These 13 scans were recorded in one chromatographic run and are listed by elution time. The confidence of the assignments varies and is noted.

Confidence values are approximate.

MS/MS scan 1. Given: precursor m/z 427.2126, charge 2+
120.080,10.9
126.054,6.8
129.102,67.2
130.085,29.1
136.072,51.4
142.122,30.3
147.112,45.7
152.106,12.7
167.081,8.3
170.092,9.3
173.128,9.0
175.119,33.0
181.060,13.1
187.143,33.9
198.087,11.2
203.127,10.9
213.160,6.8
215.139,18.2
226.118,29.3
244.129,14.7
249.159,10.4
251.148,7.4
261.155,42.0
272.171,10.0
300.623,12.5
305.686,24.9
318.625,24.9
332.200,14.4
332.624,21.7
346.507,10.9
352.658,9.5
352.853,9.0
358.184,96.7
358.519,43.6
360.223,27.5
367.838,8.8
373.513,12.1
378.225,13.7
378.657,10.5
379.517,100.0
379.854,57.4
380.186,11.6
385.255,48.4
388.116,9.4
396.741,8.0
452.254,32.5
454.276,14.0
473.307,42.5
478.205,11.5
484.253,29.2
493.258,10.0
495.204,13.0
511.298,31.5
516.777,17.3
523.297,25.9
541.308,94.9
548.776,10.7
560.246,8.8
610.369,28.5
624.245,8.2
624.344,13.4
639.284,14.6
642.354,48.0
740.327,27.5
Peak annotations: 175.119 y1 +R, 272.171 y2 +P, 385.255 y3 +L, 639.284 y5 +SS(ph), 740.327 y6 +T, 215.139 b2 +LT, 454.276 y4-H3PO4, 541.308 y5-H3PO4, 642.354 y6-H3PO4, 187.143 a2, 378.225 precursor-H3PO4++
First choice: LTSS(ph)LPR
P(correct): 0.90
Could also be: LTS(ph)SLPR (confidence 0.10)
Positional isomers that this scan does not fully resolve.

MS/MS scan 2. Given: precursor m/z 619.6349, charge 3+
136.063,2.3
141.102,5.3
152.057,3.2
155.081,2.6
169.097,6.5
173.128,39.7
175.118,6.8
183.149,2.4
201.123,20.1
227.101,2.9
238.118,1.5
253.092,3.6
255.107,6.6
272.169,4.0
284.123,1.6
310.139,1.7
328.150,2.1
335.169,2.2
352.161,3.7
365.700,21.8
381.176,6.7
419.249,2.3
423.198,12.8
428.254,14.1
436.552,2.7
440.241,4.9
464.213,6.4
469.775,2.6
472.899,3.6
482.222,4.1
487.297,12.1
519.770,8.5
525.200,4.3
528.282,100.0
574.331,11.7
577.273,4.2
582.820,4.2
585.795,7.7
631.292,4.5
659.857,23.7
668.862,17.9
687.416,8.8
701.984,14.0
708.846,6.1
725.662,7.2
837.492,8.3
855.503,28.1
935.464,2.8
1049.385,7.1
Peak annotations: 175.118 y1 +R, 487.297 y4 +PSK, 574.331 y5 +S, 687.416 y6 +I, 855.503 y8 +PA, 428.254 y8++, 708.846 y13++, 837.492 y8-H2O, 419.249 y8-H2O++, 469.775 y9-H3PO4++, 582.820 y11-H3PO4++, 659.857 y13-H3PO4++, 255.107 b4-H2O, 352.161 b5-H2O, 423.198 b6-H2O, 577.273 b8-H2O, 284.123 internal GPE, 381.176 internal PGPE
First choice: AGGSPAPGPET(ph)PAISPSKR
P(correct): 0.90

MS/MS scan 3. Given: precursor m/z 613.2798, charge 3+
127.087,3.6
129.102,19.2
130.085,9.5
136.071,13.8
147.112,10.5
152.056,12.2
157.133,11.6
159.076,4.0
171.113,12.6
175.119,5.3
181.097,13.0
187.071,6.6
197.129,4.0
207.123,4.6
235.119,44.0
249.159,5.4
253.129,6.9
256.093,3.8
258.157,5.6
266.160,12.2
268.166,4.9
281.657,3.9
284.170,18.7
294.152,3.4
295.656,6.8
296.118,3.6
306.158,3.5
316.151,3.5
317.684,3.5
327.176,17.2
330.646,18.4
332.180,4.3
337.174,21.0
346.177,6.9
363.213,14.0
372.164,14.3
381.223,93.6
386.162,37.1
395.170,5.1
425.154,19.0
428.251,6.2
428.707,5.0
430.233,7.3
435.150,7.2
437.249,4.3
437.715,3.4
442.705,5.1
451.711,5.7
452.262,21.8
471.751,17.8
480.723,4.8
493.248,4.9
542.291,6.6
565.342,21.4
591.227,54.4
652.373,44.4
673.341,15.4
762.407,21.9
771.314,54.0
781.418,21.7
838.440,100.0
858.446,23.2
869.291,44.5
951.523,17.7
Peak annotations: 147.112 y1 +K, 284.170 y2 +H, 381.223 y3 +P, 452.262 y4 +A, 565.342 y5 +L, 652.373 y6 +S, 781.418 y7 +E, 838.440 y8 +G, 951.523 y9 +L, 258.157 b2 +TR, 425.154 b3 +S(ph), 129.102 y1-H2O, 130.085 y1-NH3, 266.160 y2-H2O, 363.213 y3-H2O, 317.684 y6-H2O++, 327.176 b3-H3PO4, 591.227 b5-H3PO4, 296.118 b5-H3PO4++, 869.291 b7-H2O, 395.170 b7-H3PO4++, 435.150 b7-H2O++, 451.711 b8-H3PO4++, 159.076 internal GE-CO, 171.113 internal LG, 187.071 internal GE, 207.123 internal PH-CO, 235.119 internal PH, 306.158 internal APH
First choice: TRS(ph)PS(ph)PTLGESLAPHK
P(correct): 0.98

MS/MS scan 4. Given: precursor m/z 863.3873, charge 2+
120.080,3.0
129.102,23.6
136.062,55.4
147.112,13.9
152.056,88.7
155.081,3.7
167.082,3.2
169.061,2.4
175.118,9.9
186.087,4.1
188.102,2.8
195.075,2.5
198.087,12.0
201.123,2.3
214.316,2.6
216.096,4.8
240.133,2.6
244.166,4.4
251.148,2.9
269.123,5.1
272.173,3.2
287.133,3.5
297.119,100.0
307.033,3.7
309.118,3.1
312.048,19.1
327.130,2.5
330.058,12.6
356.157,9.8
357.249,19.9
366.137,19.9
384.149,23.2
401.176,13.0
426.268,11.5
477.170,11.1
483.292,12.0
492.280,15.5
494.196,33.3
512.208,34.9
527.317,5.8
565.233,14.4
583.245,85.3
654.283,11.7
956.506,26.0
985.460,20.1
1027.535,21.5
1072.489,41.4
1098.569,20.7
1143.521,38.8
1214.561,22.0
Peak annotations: 147.112 y1 +K, 357.249 y3 +PI, 985.460 y9, 1072.489 y10 +S, 1143.521 y11 +A, 1214.561 y12 +A, 169.061 b2 +(pyro)-QG, 297.119 b3 +Q, 384.149 b4 +S, 512.208 b5 +Q, 583.245 b6 +A, 654.283 b7 +A, 129.102 y1-H2O, 426.268 y4-H3PO4, 527.317 y5-H3PO4, 366.137 b4-H2O, 494.196 b5-H2O, 565.233 b6-H2O, 269.123 a3, 356.157 a4, 186.087 internal GQ, 188.102 internal QS-CO, 198.087 internal QS-H2O, 201.123 internal VT, 216.096 internal QS, 287.133 internal SQA, 401.176 internal GQSQ
First choice: (pyro)-QGQSQAASSSSVTS(ph)PIK
P(correct): 0.95

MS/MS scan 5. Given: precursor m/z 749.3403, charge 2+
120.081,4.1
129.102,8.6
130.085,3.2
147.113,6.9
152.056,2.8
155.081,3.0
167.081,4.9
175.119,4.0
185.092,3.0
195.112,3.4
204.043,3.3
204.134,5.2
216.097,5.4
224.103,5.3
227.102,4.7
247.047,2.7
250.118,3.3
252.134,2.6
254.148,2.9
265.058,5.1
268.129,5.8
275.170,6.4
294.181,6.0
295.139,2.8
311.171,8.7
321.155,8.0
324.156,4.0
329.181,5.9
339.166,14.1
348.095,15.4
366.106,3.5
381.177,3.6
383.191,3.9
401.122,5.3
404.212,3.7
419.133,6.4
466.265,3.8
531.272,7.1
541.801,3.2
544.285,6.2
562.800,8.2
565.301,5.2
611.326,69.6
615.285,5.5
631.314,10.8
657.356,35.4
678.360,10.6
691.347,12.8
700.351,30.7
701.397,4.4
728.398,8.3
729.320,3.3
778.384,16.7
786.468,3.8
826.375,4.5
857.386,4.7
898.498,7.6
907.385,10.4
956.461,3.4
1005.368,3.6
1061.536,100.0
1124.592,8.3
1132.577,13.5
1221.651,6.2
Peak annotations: 175.119 y1 +R, 544.285 y5, 631.314 y6 +S, 778.384 y7 +F, 1061.536 y10 +PSV, 531.272 y10++, 1132.577 y11 +A, 265.058 b2 +S(ph)P, 366.106 b3 +T, 167.081 b2-H3PO4, 247.047 b2-H2O, 268.129 b3-H3PO4, 348.095 b3-H2O, 339.166 b4-H3PO4, 419.133 b4-H2O, 700.351 precursor-H3PO4++, 185.092 internal PS, 120.081 immonium F
First choice: S(ph)PTAPSVFSPTGNR
P(correct): 0.99

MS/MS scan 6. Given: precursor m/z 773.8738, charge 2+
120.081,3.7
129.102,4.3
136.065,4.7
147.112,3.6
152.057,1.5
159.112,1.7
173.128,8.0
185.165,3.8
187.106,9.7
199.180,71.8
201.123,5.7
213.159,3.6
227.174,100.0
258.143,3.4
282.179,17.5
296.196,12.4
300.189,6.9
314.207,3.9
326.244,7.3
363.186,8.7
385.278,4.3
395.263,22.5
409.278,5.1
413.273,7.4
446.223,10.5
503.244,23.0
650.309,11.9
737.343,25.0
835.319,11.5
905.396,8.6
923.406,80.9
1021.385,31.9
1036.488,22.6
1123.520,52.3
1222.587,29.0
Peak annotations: 147.112 y1 +K, 363.186 y3 +SE, 835.319 y7, 1021.385 y9 +GE, 227.174 b2 +IL, 326.244 b3 +V, 413.273 b4 +S, 129.102 y1-H2O, 258.143 y2-H2O, 446.223 y4-H3PO4, 503.244 y5-H3PO4, 650.309 y6-H3PO4, 737.343 y7-H3PO4, 923.406 y9-H3PO4, 1036.488 y10-H3PO4, 1123.520 y11-H3PO4, 1222.587 y12-H3PO4, 395.263 b4-H2O, 199.180 a2, 385.278 a4, 159.112 internal VS-CO, 173.128 internal SI-CO, 185.165 internal LV-CO, 187.106 internal VS, 201.123 internal SI, 213.159 internal LV, 282.179 internal LVS-H2O, 300.189 internal LVS, 120.081 immonium F
First choice: ILVSIGESFGT(ph)SEK
P(correct): 0.90
Could also be: ILVSIGESFGTS(ph)EK (confidence 0.10)
Positional isomers that this scan does not fully resolve.

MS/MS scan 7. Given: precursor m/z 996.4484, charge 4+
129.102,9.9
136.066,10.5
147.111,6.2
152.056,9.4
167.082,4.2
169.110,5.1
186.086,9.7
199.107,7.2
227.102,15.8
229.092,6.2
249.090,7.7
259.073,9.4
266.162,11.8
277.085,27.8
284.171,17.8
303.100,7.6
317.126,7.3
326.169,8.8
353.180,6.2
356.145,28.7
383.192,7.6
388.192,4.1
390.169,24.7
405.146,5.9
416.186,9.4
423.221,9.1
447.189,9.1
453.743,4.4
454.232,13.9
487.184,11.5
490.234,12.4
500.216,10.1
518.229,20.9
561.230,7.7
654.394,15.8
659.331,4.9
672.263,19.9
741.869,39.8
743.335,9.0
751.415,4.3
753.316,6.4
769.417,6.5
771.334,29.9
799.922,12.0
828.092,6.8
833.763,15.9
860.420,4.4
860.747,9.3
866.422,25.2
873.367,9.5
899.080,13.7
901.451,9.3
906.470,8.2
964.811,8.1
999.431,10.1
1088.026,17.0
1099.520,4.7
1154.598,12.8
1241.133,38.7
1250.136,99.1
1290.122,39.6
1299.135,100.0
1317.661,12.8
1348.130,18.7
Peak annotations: 147.111 y1 +K, 284.171 y2 +H, 654.394 y6, 769.417 y7 +D, 906.470 y8 +H, 453.743 y8++, 1154.598 y10 +FT, 1317.661 y11 +Y, 659.331 y11++, 799.922 y14++ +PAL, 1348.130 y23++, 899.080 y23+++, 277.085 b2 +M(ox)E, 390.169 b3 +L, 447.189 b4 +G, 518.229 b5 +A, 873.367 b8 +PEE, 129.102 y1-H2O, 266.162 y2-H2O, 751.415 y7-H2O, 1088.026 y19-H3PO4++, 1299.135 y23-H3PO4++, 259.073 b2-H2O, 326.169 b3-CH4SO, 383.192 b4-CH4SO, 454.232 b5-CH4SO, 500.216 b5-H2O, 249.090 a2, 490.234 a5, 317.126 internal MGQ, 356.145 internal PEE, 423.221 internal PPLD, 487.184 internal PEEM, 672.263 internal PEEMGQ
First choice: M(ox)ELGAPEEMGQVPPLDS(ph)RPSS(ph)PALYFTHDASLVHK
P(correct): 0.45
Could also be: M(ox)ELGAPEEMGQVPPLDSRPS(ph)S(ph)PALYFTHDASLVHK (confidence 0.35); M(ox)ELGAPEEMGQVPPLDS(ph)RPS(ph)SPALYFTHDASLVHK (confidence 0.10)
Positional isomers that this scan does not fully resolve.

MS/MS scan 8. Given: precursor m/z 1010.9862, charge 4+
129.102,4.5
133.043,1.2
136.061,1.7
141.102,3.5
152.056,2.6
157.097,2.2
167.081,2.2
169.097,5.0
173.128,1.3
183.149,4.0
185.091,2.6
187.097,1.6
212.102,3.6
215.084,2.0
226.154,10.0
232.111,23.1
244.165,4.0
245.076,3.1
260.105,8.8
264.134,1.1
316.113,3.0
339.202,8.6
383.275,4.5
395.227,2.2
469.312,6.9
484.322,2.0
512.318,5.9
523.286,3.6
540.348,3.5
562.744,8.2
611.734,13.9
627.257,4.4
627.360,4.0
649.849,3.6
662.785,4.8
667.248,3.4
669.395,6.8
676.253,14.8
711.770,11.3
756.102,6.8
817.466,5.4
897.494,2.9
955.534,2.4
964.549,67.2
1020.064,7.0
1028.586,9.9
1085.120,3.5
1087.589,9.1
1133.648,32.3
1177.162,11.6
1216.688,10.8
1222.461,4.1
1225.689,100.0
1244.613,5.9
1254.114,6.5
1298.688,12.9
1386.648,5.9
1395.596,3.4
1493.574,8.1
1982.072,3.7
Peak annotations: 244.165 y2 +PK, 469.312 y4 +PK, 540.348 y5 +A, 669.395 y6 +E, 897.494 y8 +LD, 964.549 y18++, 1028.586 y19++ +Q, 1085.120 y20++ +L, 1133.648 y21++ +P, 756.102 y21+++, 1177.162 y22++ +S, 1225.689 y23++ +P, 817.466 y23+++, 383.275 b3 +RLL, 512.318 b4 +E, 129.102 y1-H2O, 226.154 y2-H2O, 1020.064 y19-NH3++, 1216.688 y23-H2O++, 1222.461 b10-H3PO4, 611.734 b10-H3PO4++, 676.253 b11-H3PO4++, 711.770 b12-H3PO4++, 1493.574 b13-H3PO4, 484.322 a4, 141.102 internal AP-CO, 157.097 internal PS-CO, 167.081 internal PS-H2O, 169.097 internal AP, 185.091 internal PS, 212.102 internal PN, 245.076 internal ED, 316.113 internal DEA, 339.202 internal PLQ, 395.227 internal PSPL, 523.286 internal PSPLQ
First choice: RLLEDS(ph)DS(ph)EDEAAPSPLQPALRPNPTAILDEAPKPK
P(correct): 0.90

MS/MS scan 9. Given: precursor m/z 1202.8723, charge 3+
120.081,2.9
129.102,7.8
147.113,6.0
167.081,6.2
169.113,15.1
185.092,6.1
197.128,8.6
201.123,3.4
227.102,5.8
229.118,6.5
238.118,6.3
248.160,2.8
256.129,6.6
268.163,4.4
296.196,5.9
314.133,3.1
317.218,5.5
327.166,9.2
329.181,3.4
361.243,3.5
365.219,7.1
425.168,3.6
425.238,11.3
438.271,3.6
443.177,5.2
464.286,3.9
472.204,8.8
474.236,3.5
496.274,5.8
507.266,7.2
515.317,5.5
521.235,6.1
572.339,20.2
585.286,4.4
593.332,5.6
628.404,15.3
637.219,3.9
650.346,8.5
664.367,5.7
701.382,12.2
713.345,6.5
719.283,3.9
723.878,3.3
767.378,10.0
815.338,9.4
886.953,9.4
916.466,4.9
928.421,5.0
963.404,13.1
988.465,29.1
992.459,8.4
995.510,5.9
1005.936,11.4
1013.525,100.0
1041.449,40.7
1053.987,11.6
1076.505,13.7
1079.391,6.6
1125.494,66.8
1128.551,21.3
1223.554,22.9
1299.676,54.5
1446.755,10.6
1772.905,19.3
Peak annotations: 147.113 y1 +K, 317.218 y3 +GL, 515.317 y5 +PT, 572.339 y6 +G, 701.382 y7 +E, 916.466 y9 +SQ, 1013.525 y10 +P, 507.266 y10++, 1128.551 y11 +D, 229.118 b2 +EV, 815.338 b8, 928.421 b9 +L, 129.102 y1-H2O, 995.510 y10-H2O, 1223.554 y23-H2O++, 1125.494 b11-H2O, 201.123 a2, 167.081 internal PS-H2O, 185.092 internal PS, 227.102 internal PE, 238.118 internal GPT-H2O, 256.129 internal GPT, 314.133 internal PES, 329.181 internal LQS, 443.177 internal PESE, 472.204 internal PSTGE, 585.286 internal PSTGEL
First choice: EVDPSTGELQSLQMPESEGPSS(ph)LDPSQEGPTGLK
P(correct): 0.40
Could also be: EVDPSTGELQSLQMPESEGPS(ph)SLDPSQEGPTGLK (confidence 0.20); EVDPSTGELQS(ph)LQMPESEGPSSLDPSQEGPTGLK (confidence 0.15); EVDPSTGELQSLQMPES(ph)EGPSSLDPSQEGPTGLK (confidence 0.10)
Positional isomers that this scan does not fully resolve.

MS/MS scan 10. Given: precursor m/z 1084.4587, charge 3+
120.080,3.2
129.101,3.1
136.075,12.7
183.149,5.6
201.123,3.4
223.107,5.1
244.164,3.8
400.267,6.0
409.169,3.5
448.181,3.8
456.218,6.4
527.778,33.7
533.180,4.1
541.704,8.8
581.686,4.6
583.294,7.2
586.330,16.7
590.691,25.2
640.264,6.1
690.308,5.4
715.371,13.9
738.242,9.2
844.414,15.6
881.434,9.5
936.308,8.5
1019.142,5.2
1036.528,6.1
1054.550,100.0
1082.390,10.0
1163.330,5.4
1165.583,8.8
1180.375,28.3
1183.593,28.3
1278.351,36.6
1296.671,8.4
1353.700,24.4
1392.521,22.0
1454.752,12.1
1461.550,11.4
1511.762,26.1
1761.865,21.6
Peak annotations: 244.164 y2 +PK, 400.267 y3 +R, 586.330 y5 +GE, 715.371 y6 +E, 844.414 y7 +E, 1054.550 y9 +PL, 527.778 y9++, 1183.593 y10 +E, 1296.671 y11 +L, 1353.700 y12 +G, 1454.752 y13 +T, 1511.762 y14 +G, 1761.865 y16 +SY, 881.434 y16++, 456.218 b4, 738.242 b6 +S(ph)D, 1163.330 b9 +S(ph)EE, 1278.351 b10 +D, 129.101 y1-H2O, 1036.528 y9-H2O, 1165.583 y10-H2O, 583.294 y10-H2O++, 640.264 b6-H3PO4, 936.308 b8-H3PO4, 533.180 b9-H3PO4++, 1180.375 b10-H3PO4, 590.691 b10-H3PO4++, 1392.521 b12-H3PO4, 409.169 internal SYGT, 136.075 immonium Y
First choice: (ac)-AARDS(ph)DS(ph)EEDLVSYGTGLEPLEEGERPK
P(correct): 0.99

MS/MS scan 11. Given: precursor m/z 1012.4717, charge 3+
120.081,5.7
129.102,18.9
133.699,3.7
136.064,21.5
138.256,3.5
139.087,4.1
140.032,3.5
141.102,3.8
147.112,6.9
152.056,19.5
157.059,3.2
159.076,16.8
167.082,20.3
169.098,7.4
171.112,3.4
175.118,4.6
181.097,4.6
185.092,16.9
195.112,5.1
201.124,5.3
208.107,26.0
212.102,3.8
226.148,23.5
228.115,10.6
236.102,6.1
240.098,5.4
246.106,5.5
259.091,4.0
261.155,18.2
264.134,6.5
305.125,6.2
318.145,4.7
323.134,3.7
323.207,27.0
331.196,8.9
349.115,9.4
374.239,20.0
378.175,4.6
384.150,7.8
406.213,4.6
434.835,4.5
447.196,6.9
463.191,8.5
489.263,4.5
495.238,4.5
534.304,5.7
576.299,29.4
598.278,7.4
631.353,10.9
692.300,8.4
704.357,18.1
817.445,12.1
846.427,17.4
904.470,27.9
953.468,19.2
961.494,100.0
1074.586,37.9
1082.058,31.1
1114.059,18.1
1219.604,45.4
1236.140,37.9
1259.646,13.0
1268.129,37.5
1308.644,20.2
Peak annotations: 147.112 y1 +K, 261.155 y2 +N, 374.239 y3 +L, 489.263 y4 +D, 576.299 y5 +S, 704.357 y6 +Q, 817.445 y7 +L, 904.470 y8 +S, 961.494 y9 +G, 1074.586 y10 +L, 1308.644 y12 +SM(ox), 953.468 y18++, 159.076 b2 +TG, 246.106 b3 +S, 129.102 y1-H2O, 1259.646 y25-H2O++, 212.102 internal PGG, 318.145 internal M(ox)LG, 323.207 internal PPK, 534.304 internal PGGPPK
First choice: TGSSS(ph)PPGGPPKPGSQLDSM(ox)LGSLQSDLNK
P(correct): 0.70
Could also be: TGSS(ph)SPPGGPPKPGSQLDSM(ox)LGSLQSDLNK (confidence 0.15)
Positional isomers that this scan does not fully resolve.

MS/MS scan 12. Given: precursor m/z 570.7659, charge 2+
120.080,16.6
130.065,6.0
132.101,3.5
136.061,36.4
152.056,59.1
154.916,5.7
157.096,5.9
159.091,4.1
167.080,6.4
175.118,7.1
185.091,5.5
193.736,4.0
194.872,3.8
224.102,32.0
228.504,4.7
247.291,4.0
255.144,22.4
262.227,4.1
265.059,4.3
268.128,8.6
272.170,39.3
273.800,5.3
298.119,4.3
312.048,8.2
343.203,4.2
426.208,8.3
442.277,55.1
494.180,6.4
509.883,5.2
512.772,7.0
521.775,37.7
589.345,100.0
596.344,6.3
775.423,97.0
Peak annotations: 175.118 y1 +R, 272.170 y2 +P, 442.277 y4 +GI, 589.345 y5 +F, 775.423 y6 +W, 265.059 b2 +S(ph)P, 255.144 y2-NH3, 167.080 b2-H3PO4, 268.128 b3-H3PO4, 521.775 precursor-H3PO4++, 120.080 immonium F, 159.091 immonium W
First choice: S(ph)PTWFGIPR
P(correct): 0.95

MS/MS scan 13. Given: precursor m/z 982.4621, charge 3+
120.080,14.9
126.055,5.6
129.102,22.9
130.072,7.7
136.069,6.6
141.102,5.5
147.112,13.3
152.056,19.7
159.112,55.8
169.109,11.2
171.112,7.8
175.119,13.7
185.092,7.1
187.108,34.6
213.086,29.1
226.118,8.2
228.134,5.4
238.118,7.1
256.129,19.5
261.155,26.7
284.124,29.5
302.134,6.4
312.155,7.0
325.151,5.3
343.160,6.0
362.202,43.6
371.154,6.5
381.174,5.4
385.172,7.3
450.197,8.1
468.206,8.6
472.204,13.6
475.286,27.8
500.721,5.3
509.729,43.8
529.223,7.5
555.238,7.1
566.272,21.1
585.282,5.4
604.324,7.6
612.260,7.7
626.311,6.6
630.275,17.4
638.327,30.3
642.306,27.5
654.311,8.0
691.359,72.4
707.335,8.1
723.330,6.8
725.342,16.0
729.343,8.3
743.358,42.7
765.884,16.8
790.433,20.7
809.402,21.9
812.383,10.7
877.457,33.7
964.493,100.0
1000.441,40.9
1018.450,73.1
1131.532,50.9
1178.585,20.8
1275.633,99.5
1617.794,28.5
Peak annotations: 147.112 y1 +K, 261.155 y2 +N, 362.202 y3 +T, 475.286 y4 +L, 604.324 y5 +E, 691.359 y6 +S, 790.433 y7 +V, 877.457 y8 +S, 964.493 y9 +S, 1178.585 y11 +DV, 1275.633 y12 +P, 638.327 y12++, 256.129 b3 +TPG, 385.172 b4 +E, 472.204 b5 +S, 630.275 b7 +SA, 743.358 b8 +I, 1018.450 b11 +SMG, 1131.532 b12 +I, 129.102 y1-H2O, 765.884 y15-H3PO4++, 1617.794 y16-H3PO4, 809.402 y16-H3PO4++, 238.118 b3-H2O, 612.260 b7-H2O, 725.342 b8-H2O, 812.383 b9-H2O, 1000.441 b11-H2O, 171.112 a2, 228.134 a3, 159.112 internal VS-CO, 185.092 internal SP, 187.108 internal VS, 213.086 internal PD, 284.124 internal PGE, 302.134 internal DVS, 312.155 internal PDV, 371.154 internal PGES, 529.223 internal PGESSA, 585.282 internal PDVSSV
First choice: TPGESSAISMGIVSVS(ph)SPDVSSVSELTNK
P(correct): 0.55
Could also be: TPGESSAISMGIVSVSS(ph)PDVSSVSELTNK (confidence 0.45)
Positional isomers that this scan does not fully resolve.

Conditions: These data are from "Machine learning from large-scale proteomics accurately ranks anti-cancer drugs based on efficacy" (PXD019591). The sample originates from Homo sapiens. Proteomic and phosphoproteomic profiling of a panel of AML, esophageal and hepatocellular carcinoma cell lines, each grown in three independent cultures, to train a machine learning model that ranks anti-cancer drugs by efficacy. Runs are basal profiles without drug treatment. Experimental condition: material: cancer cell line. Proteins were cut into peptides with trypsin. What were the spectra measured on? Q Exactive Plus.